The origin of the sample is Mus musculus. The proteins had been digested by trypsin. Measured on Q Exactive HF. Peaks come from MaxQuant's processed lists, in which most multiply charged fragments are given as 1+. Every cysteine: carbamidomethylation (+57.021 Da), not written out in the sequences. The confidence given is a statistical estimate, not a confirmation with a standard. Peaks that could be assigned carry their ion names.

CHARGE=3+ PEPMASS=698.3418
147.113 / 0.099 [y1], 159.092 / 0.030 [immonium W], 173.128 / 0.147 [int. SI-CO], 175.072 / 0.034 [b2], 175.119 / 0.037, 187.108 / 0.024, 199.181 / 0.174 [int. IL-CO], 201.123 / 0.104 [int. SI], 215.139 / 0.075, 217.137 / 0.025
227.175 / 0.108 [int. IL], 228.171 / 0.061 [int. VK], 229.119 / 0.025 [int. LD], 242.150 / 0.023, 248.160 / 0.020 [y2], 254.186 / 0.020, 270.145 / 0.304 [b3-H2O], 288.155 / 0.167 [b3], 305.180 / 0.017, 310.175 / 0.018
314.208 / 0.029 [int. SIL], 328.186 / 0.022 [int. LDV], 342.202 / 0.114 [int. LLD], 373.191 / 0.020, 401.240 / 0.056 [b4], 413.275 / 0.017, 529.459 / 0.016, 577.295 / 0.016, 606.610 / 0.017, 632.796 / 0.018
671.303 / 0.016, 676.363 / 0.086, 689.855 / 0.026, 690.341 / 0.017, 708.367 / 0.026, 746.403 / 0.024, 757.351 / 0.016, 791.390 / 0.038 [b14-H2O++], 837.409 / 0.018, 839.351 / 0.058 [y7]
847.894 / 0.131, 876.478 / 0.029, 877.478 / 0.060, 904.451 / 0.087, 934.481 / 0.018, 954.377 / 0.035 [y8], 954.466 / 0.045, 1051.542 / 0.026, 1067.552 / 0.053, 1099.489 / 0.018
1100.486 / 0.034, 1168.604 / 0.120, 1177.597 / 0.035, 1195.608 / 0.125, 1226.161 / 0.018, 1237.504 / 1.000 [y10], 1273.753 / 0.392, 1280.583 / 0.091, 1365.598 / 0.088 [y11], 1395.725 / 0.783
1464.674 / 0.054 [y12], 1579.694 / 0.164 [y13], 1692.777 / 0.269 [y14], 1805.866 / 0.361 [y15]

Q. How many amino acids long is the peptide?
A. A total of 18 residues.

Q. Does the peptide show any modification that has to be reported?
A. None to report.

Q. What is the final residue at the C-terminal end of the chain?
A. K = lysine.

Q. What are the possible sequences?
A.
1. SSILLDVKPWDDETDMTK (prob. 99%)

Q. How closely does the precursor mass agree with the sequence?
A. The calculated m/z comes out at 698.3418, for an error of +0.1 ppm.

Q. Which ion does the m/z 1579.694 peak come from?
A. The peak at m/z 1579.694 belongs to y13, i.e. the last 13 residues (DVKPWDDETDMTK), charge 1+.

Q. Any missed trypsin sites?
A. None.

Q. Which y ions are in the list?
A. y1, y2, y7, y8, y10, y11, y12, y13, y14 and y15.